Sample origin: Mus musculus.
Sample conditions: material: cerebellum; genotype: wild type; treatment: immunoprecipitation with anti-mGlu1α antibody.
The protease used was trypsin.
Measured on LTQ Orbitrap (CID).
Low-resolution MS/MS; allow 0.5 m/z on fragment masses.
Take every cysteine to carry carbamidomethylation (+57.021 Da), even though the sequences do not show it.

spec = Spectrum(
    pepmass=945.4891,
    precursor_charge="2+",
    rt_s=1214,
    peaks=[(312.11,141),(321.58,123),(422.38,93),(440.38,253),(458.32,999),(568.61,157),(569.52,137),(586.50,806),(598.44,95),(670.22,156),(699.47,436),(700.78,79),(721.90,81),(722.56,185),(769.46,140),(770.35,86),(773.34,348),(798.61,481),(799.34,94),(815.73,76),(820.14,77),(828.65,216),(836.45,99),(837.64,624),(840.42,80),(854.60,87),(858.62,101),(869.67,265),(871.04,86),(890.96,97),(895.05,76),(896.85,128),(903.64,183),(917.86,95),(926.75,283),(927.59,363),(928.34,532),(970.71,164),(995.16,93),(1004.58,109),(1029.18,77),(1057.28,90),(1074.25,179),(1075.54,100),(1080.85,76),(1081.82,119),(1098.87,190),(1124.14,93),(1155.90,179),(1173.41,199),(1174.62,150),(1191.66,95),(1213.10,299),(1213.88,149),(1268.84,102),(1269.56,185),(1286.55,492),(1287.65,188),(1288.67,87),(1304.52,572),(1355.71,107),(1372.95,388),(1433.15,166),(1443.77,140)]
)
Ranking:
1. TN(+0.98)ETACNQTAVIKPLTK | fairly confident
Mods: deamidation on N2; Molecular formula: C79H136N22O29S; Theoretical neutral mass: 1888.9564 Da; Backbone bonds with an ion: 12 of 16; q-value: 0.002; Source protein: Metabotropic glutamate receptor 1 (Grm1, P97772); Species: Mus musculus; Precursor neutral mass: 1888.964 Da
Labelled peaks:
mz,ion
458.32,y4
586.50,y5
837.64,y15++
1304.52,b12
1286.55,b12-H2O
798.61,y7
699.47,y6
1372.95,y12
773.34,y14++
869.67,y8
440.38,y4-H2O
1098.87,y10
722.56,y13++
970.71,y9
1443.77,y13
1081.82,y10-NH3
1004.58,b9-NH3
1075.54,b10-NH3
1191.66,b11
895.05,y16++
1080.85,y10-H2O